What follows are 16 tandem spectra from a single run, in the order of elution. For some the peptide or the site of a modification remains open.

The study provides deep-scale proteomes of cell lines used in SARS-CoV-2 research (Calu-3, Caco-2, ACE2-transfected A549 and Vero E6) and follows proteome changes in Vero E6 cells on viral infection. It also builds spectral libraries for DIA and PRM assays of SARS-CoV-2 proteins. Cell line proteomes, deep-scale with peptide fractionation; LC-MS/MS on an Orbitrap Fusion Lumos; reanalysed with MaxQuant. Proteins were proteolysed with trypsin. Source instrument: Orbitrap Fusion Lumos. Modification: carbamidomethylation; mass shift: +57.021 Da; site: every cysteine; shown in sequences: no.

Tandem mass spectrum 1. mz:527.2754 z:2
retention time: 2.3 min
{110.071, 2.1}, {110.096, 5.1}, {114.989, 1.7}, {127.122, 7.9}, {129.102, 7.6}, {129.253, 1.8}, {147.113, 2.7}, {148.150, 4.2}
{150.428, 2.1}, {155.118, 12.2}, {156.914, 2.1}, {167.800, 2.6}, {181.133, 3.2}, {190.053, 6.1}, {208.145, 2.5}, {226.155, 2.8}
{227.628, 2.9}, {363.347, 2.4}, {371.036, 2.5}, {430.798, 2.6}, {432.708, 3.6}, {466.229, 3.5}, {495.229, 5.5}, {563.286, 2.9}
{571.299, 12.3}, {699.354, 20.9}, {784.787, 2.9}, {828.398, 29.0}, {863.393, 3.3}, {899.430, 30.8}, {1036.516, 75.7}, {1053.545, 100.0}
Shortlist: unassigned
Neutral mass: 1052.536 Da

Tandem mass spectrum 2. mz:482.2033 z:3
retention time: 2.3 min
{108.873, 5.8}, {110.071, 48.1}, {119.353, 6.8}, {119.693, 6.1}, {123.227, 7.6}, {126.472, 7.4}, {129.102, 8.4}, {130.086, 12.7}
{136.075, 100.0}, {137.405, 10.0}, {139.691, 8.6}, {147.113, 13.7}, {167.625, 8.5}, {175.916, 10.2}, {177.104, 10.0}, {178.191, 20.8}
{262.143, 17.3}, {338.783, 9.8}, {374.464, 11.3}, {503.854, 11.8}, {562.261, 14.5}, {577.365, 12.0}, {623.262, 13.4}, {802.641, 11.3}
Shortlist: unassigned
Neutral mass: 1443.588 Da

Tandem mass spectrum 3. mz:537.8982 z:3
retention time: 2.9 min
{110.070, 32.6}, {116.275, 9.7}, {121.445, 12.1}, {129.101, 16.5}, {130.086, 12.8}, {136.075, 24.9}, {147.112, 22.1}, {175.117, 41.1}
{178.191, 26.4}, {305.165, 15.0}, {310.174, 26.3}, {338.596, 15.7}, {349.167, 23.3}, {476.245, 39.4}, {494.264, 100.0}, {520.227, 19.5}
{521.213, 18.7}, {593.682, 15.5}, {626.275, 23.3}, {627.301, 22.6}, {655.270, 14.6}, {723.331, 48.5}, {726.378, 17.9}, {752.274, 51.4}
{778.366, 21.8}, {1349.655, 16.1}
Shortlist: unassigned
Neutral mass: 1610.673 Da

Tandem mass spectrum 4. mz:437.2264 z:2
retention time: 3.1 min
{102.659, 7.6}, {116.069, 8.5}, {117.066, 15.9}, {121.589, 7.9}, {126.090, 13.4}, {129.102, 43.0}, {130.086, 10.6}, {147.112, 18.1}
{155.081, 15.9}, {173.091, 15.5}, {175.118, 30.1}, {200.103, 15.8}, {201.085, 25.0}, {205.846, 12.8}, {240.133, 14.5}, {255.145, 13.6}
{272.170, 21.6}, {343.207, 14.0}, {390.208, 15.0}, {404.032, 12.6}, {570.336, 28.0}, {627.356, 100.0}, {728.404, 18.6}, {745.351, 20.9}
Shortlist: no peptide assigned
Neutral mass: 872.438 Da

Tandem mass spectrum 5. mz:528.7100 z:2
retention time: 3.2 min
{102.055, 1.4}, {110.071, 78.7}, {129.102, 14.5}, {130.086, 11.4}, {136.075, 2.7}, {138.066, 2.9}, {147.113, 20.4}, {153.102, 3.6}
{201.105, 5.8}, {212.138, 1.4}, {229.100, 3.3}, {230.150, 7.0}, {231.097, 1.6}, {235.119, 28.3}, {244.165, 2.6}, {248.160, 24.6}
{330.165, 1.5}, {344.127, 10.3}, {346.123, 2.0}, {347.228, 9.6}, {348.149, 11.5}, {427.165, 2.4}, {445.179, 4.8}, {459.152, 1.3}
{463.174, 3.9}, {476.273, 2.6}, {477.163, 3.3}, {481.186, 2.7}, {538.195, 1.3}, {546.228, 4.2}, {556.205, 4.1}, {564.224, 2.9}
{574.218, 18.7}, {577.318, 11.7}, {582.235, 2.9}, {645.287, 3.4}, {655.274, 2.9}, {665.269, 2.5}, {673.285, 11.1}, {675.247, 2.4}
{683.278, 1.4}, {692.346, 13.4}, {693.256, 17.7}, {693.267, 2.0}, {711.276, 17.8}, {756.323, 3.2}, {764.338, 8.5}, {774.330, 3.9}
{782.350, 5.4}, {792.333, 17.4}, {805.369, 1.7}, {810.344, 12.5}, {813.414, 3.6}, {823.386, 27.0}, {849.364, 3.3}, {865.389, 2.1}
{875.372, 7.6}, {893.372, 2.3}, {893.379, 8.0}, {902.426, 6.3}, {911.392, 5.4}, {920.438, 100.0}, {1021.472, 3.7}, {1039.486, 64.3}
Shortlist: unidentified
Neutral mass: 1055.405 Da

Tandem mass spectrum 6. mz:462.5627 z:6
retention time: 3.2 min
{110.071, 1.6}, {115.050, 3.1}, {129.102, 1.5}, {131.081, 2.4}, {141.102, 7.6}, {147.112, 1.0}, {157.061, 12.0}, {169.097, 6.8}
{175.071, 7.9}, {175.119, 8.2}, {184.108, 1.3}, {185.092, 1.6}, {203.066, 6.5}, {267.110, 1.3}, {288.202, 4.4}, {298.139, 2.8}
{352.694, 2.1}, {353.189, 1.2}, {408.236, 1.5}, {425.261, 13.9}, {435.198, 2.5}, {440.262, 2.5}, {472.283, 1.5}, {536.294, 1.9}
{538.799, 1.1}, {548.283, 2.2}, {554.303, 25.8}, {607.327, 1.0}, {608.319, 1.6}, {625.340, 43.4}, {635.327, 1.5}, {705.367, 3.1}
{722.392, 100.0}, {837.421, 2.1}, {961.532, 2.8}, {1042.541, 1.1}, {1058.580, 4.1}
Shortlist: unassigned
Neutral mass: 2769.333 Da

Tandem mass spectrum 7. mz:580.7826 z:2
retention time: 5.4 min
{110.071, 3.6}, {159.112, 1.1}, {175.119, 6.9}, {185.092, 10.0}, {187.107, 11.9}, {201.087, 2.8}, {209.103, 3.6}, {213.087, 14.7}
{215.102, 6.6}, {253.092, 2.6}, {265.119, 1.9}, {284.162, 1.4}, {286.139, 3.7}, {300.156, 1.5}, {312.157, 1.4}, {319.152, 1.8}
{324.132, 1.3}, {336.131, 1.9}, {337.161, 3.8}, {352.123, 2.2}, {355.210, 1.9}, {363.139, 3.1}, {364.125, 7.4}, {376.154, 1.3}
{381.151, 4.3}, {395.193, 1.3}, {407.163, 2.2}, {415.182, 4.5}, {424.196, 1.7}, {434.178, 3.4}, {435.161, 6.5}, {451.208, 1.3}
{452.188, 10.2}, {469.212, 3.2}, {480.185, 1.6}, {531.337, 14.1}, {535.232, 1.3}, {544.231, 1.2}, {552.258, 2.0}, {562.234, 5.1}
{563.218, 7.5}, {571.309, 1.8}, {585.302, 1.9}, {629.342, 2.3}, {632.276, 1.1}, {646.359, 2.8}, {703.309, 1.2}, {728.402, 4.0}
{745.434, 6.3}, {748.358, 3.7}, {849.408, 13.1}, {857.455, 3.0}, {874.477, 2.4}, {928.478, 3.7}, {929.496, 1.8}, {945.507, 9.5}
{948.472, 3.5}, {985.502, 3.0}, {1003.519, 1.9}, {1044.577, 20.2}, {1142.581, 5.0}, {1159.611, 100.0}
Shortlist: no reliable match
Neutral mass: 1159.551 Da

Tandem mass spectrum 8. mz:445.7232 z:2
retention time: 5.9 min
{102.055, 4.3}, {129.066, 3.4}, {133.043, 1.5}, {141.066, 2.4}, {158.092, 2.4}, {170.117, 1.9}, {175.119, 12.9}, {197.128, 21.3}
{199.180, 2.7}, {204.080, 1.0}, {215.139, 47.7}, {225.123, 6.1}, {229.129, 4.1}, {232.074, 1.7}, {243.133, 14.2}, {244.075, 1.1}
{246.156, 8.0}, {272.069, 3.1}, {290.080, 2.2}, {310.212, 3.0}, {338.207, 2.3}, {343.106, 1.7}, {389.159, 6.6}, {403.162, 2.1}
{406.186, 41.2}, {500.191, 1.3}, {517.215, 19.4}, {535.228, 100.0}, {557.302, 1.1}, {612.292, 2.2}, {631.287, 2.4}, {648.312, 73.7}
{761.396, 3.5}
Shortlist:
#1 ELIECAR | 0.98
Bonds covered: 6 of 6 | Neutral mass: 889.432 Da | Order taken from the database: none
Peak annotations:
{102.055, 4.3} = a1, {129.066, 3.4} = n/a, {133.043, 1.5} = imm(C(cam)), {141.066, 2.4} = n/a, {158.092, 2.4} = y1-NH3, {170.117, 1.9} = n/a, {175.119, 12.9} = y1, {197.128, 21.3} = n/a
{199.180, 2.7} = n/a, {204.080, 1.0} = internal CA-CO, {215.139, 47.7} = a2, {225.123, 6.1} = b2-H2O, {229.129, 4.1} = y2-NH3, {232.074, 1.7} = internal CA, {243.133, 14.2} = b2, {244.075, 1.1} = n/a
{246.156, 8.0} = y2, {272.069, 3.1} = internal EC-H2O, {290.080, 2.2} = internal EC, {310.212, 3.0} = n/a, {338.207, 2.3} = b3-H2O, {343.106, 1.7} = n/a, {389.159, 6.6} = y3-NH3, {403.162, 2.1} = internal IEC
{406.186, 41.2} = y3, {500.191, 1.3} = n/a, {517.215, 19.4} = y4-H2O, {535.228, 100.0} = y4, {557.302, 1.1} = n/a, {612.292, 2.2} = n/a, {631.287, 2.4} = y5-NH3, {648.312, 73.7} = y5
{761.396, 3.5} = y6

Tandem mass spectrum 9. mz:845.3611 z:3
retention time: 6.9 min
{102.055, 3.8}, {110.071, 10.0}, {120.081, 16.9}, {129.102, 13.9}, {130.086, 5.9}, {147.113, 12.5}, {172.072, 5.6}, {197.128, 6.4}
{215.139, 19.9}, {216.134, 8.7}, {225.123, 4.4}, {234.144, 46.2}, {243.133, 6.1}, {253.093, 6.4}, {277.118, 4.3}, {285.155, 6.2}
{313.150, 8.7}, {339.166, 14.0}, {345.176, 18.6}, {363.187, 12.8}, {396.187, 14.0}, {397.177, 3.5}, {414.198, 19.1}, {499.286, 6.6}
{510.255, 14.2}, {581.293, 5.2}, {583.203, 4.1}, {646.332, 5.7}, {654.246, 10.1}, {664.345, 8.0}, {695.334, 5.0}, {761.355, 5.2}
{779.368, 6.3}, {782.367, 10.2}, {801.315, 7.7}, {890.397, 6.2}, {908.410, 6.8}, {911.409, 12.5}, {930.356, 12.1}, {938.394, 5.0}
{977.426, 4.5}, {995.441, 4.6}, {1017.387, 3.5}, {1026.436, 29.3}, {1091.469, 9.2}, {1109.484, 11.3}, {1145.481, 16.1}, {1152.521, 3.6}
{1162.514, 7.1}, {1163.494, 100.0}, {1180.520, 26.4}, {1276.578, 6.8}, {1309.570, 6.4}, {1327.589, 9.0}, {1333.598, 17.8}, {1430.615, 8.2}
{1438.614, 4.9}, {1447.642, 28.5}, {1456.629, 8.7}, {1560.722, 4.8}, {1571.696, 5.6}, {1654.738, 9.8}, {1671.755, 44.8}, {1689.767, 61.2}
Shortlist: no confident match
Neutral mass: 2533.061 Da

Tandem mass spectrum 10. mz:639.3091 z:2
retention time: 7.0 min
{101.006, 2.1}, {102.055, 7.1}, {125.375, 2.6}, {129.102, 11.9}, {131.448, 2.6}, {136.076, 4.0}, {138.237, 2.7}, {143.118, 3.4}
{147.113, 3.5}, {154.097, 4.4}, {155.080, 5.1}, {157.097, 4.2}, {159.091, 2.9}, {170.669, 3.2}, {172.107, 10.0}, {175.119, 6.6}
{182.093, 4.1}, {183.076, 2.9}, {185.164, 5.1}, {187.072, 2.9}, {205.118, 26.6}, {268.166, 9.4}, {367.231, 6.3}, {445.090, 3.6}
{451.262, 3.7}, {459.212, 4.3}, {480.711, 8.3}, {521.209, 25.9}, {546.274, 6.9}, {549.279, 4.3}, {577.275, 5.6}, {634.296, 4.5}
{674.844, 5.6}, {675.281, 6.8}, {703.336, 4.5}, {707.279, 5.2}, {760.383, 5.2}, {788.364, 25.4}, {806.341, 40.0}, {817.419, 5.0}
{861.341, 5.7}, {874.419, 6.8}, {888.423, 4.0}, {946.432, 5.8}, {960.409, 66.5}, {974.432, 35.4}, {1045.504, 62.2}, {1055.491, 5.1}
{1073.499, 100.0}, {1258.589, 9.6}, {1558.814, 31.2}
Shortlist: unidentified
Neutral mass: 1276.604 Da

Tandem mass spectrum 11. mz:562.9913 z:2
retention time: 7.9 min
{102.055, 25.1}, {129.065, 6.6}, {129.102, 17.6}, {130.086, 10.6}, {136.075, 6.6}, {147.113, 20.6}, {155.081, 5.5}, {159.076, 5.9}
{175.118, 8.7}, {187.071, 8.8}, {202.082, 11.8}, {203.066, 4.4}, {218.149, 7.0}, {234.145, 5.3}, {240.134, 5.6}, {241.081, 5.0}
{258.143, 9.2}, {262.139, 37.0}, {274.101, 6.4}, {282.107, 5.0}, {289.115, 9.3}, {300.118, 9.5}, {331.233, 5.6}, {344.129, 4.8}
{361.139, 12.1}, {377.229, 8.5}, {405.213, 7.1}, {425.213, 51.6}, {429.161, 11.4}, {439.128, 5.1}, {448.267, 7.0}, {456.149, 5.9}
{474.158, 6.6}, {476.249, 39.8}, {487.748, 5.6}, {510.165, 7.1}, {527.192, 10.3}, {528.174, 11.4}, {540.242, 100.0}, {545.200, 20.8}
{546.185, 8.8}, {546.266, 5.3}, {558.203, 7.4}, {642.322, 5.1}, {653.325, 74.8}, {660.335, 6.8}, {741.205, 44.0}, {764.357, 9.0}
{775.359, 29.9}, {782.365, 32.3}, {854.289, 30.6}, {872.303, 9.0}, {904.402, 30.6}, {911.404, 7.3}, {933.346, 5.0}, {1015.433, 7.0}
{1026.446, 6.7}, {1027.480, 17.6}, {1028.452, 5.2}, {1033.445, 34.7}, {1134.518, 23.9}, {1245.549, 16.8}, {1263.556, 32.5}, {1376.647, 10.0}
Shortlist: unknown
Neutral mass: 1123.968 Da

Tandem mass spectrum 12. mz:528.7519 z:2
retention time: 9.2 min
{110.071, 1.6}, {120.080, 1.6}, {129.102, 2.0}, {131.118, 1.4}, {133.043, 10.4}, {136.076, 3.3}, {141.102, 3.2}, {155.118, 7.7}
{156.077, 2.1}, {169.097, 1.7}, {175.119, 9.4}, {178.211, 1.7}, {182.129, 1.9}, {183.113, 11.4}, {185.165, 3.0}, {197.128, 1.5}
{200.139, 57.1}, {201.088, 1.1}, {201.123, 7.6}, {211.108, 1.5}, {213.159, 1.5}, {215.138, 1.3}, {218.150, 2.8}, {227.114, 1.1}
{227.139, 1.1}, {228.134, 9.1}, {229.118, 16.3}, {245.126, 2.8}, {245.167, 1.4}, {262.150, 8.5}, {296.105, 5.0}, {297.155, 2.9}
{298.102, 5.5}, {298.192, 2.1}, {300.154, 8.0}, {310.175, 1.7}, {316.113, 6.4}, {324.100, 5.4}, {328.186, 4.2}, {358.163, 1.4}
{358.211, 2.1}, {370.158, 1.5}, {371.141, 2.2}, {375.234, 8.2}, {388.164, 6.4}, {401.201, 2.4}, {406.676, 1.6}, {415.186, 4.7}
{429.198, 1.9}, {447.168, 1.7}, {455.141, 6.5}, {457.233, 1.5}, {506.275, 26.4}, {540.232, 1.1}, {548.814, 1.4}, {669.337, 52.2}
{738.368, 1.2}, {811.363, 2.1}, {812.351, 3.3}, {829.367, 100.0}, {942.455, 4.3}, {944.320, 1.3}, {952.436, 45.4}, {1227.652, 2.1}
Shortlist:
#1 NLCYMISR | 0.98
Bonds covered: 7 of 7 | Neutral mass: 1055.489 Da | Order taken from the database: none
Peak annotations:
{110.071, 1.6} = n/a, {120.080, 1.6} = n/a, {129.102, 2.0} = n/a, {131.118, 1.4} = n/a, {133.043, 10.4} = imm(C(cam)), {136.076, 3.3} = imm(Y), {141.102, 3.2} = n/a, {155.118, 7.7} = n/a
{156.077, 2.1} = n/a, {169.097, 1.7} = n/a, {175.119, 9.4} = y1, {178.211, 1.7} = n/a, {182.129, 1.9} = n/a, {183.113, 11.4} = internal IS-H2O, {185.165, 3.0} = n/a, {197.128, 1.5} = n/a
{200.139, 57.1} = a2, {201.088, 1.1} = n/a, {201.123, 7.6} = internal IS, {211.108, 1.5} = b2-NH3, {213.159, 1.5} = n/a, {215.138, 1.3} = n/a, {218.150, 2.8} = n/a, {227.114, 1.1} = n/a
{227.139, 1.1} = n/a, {228.134, 9.1} = b2, {229.118, 16.3} = n/a, {245.126, 2.8} = y2-NH3, {245.167, 1.4} = n/a, {262.150, 8.5} = y2, {296.105, 5.0} = internal CY-CO, {297.155, 2.9} = n/a
{298.102, 5.5} = n/a, {298.192, 2.1} = n/a, {300.154, 8.0} = n/a, {310.175, 1.7} = n/a, {316.113, 6.4} = n/a, {324.100, 5.4} = internal CY, {328.186, 4.2} = n/a, {358.163, 1.4} = n/a
{358.211, 2.1} = y3-NH3, {370.158, 1.5} = n/a, {371.141, 2.2} = b3-NH3, {375.234, 8.2} = y3, {388.164, 6.4} = b3, {401.201, 2.4} = n/a, {406.676, 1.6} = y6-NH3(2+), {415.186, 4.7} = y6(2+)
{429.198, 1.9} = n/a, {447.168, 1.7} = n/a, {455.141, 6.5} = internal CYM, {457.233, 1.5} = n/a, {506.275, 26.4} = y4, {540.232, 1.1} = n/a, {548.814, 1.4} = n/a, {669.337, 52.2} = y5
{738.368, 1.2} = n/a, {811.363, 2.1} = y6-H2O, {812.351, 3.3} = n/a, {829.367, 100.0} = y6, {942.455, 4.3} = y7, {944.320, 1.3} = n/a, {952.436, 45.4} = n/a, {1227.652, 2.1} = n/a

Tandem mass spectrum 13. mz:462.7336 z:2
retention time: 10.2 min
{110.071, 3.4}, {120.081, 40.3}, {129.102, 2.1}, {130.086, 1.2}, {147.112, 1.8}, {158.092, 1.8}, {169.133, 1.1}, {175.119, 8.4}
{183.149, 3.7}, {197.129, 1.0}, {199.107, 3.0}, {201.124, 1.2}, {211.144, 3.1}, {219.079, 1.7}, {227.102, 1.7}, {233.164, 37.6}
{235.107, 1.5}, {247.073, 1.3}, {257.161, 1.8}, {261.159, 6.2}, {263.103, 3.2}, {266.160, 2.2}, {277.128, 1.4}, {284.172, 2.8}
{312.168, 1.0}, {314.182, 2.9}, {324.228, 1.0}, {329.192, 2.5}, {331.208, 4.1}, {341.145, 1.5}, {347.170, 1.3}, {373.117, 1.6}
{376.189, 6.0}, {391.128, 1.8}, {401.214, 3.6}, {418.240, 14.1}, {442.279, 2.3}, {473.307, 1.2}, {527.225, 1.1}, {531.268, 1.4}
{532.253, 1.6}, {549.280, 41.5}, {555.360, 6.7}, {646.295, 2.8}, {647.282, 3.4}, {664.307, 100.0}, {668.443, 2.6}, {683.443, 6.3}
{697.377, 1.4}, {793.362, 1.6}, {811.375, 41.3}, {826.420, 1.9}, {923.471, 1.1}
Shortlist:
#1 LFDMSGVR | 0.95
Bonds covered: 6 of 7 | Neutral mass: 923.453 Da | Order taken from the database: G6-V7
Peak annotations:
{110.071, 3.4} = n/a, {120.081, 40.3} = imm(F), {129.102, 2.1} = n/a, {130.086, 1.2} = n/a, {147.112, 1.8} = n/a, {158.092, 1.8} = y1-NH3, {169.133, 1.1} = n/a, {175.119, 8.4} = y1
{183.149, 3.7} = n/a, {197.129, 1.0} = n/a, {199.107, 3.0} = n/a, {201.124, 1.2} = n/a, {211.144, 3.1} = n/a, {219.079, 1.7} = internal MS, {227.102, 1.7} = n/a, {233.164, 37.6} = a2
{235.107, 1.5} = internal FD-CO, {247.073, 1.3} = internal DM, {257.161, 1.8} = y2-NH3, {261.159, 6.2} = b2, {263.103, 3.2} = internal FD, {266.160, 2.2} = n/a, {277.128, 1.4} = n/a, {284.172, 2.8} = n/a
{312.168, 1.0} = n/a, {314.182, 2.9} = y3-NH3, {324.228, 1.0} = n/a, {329.192, 2.5} = n/a, {331.208, 4.1} = y3, {341.145, 1.5} = n/a, {347.170, 1.3} = n/a, {373.117, 1.6} = n/a
{376.189, 6.0} = b3, {391.128, 1.8} = internal DMSG, {401.214, 3.6} = y4-NH3, {418.240, 14.1} = y4, {442.279, 2.3} = n/a, {473.307, 1.2} = n/a, {527.225, 1.1} = n/a, {531.268, 1.4} = y5-H2O
{532.253, 1.6} = y5-NH3, {549.280, 41.5} = y5, {555.360, 6.7} = n/a, {646.295, 2.8} = y6-H2O, {647.282, 3.4} = y6-NH3, {664.307, 100.0} = y6, {668.443, 2.6} = n/a, {683.443, 6.3} = n/a
{697.377, 1.4} = n/a, {793.362, 1.6} = y7-H2O, {811.375, 41.3} = y7, {826.420, 1.9} = n/a, {923.471, 1.1} = n/a

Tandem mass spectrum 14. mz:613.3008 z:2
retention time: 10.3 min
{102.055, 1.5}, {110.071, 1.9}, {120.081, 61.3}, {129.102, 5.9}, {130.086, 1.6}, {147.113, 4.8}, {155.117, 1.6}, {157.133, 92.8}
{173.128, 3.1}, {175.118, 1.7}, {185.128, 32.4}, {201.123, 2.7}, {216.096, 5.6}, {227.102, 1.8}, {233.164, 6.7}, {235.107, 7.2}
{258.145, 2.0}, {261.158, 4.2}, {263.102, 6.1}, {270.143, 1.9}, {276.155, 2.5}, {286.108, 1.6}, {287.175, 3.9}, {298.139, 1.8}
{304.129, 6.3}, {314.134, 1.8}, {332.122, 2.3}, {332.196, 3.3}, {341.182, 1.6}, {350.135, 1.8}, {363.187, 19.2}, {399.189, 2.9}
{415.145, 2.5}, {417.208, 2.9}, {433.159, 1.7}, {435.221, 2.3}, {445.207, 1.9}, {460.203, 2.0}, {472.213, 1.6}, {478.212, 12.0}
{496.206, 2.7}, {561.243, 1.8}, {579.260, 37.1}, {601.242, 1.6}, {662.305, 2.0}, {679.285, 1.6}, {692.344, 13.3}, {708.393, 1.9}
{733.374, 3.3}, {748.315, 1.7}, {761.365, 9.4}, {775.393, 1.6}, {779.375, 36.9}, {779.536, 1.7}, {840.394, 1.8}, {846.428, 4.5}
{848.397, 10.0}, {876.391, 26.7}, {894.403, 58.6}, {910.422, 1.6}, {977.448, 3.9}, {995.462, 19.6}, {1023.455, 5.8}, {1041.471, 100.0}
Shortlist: no confident match
Neutral mass: 1224.587 Da

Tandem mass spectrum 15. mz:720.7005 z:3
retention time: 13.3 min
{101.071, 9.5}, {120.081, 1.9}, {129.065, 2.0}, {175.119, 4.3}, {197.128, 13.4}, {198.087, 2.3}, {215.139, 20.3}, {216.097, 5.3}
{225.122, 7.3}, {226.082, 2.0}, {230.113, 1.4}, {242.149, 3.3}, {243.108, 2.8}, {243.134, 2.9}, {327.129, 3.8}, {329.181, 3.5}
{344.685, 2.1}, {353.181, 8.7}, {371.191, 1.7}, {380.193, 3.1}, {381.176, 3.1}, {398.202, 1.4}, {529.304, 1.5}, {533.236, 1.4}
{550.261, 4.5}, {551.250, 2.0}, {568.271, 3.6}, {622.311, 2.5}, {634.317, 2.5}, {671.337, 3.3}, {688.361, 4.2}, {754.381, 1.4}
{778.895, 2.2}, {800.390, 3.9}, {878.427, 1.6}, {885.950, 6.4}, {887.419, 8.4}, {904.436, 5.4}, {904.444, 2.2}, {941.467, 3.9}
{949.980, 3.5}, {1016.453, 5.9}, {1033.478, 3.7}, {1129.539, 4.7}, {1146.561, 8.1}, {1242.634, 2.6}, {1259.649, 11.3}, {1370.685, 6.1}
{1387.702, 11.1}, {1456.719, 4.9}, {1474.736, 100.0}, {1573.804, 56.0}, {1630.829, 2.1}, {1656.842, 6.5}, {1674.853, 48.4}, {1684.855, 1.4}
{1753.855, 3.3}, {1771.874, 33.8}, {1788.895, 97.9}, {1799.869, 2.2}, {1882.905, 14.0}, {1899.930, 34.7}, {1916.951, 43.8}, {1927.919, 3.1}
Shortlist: unknown
Neutral mass: 2159.080 Da

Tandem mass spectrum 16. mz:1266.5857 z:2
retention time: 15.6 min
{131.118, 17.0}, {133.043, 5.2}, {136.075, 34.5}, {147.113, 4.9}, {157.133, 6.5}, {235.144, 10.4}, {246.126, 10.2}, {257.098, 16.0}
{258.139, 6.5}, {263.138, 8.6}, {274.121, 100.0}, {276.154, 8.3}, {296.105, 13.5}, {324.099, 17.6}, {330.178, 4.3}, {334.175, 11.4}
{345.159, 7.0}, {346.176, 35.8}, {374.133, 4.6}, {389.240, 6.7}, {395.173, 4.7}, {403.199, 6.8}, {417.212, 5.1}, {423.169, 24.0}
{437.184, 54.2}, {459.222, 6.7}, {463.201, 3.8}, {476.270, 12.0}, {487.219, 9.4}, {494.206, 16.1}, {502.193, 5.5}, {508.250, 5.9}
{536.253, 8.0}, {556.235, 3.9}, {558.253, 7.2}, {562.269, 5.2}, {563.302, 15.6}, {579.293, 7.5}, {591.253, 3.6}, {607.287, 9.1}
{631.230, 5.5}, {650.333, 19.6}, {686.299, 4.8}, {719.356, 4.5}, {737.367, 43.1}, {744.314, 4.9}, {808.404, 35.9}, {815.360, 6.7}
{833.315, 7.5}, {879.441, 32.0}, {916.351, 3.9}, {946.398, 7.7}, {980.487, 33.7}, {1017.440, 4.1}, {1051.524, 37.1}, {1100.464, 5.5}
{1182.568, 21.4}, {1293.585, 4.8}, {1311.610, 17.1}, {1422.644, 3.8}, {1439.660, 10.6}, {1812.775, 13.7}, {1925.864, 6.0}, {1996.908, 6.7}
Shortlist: unidentified
Neutral mass: 2531.157 Da